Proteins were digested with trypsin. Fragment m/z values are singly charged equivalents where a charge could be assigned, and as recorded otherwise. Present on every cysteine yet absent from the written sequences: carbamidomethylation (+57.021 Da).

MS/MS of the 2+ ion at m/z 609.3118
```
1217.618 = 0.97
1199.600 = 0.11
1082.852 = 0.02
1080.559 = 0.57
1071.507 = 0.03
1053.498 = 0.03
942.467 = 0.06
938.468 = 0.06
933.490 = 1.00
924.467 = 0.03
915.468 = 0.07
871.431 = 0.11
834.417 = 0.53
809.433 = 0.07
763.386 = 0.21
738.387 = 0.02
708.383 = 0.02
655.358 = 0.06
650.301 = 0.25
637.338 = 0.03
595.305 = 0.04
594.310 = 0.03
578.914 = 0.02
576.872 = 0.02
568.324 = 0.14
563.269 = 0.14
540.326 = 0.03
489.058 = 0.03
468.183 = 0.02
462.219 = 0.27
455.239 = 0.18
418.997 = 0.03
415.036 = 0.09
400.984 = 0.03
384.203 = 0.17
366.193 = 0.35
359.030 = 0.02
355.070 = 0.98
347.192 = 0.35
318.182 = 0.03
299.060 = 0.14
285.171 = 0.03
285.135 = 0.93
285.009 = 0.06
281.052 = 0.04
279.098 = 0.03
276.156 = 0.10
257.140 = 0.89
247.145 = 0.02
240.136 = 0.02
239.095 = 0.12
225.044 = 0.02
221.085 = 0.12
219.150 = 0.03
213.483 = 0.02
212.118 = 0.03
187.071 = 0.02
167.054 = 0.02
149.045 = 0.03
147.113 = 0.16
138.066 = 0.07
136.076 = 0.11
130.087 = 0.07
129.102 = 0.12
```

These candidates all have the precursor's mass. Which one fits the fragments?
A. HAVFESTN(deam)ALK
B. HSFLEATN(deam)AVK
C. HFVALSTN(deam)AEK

C fits best. In terms of matched b and y ions, the counts are 5 for A, 3 for B and 18 for C.

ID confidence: confident, 99%
Ions assigned: y1 at 147.113; y2 at 276.156; y3 at 347.192; y4 at 462.219; y5 at 563.269; y6 at 650.301; y7 at 763.386; y8 at 834.417; y9 at 933.490; y10 at 1080.559; b2 at 285.135; b3 at 384.203; b4 at 455.239; b5 at 568.324; b6 at 655.358; b8 at 871.431; b9 at 942.467; b10 at 1071.507; y1-H2O at 129.102; y1-NH3 at 130.087; b3-H2O at 366.193; b7-H2O at 738.387; b9-H2O at 924.467; b10-H2O at 1053.498; a2 at 257.140; a5 at 540.326; prec at 1217.618; int(N(deam)A) at 187.071; int(FV-CO) at 219.150; int(FV) at 247.145; int(FVA) at 318.182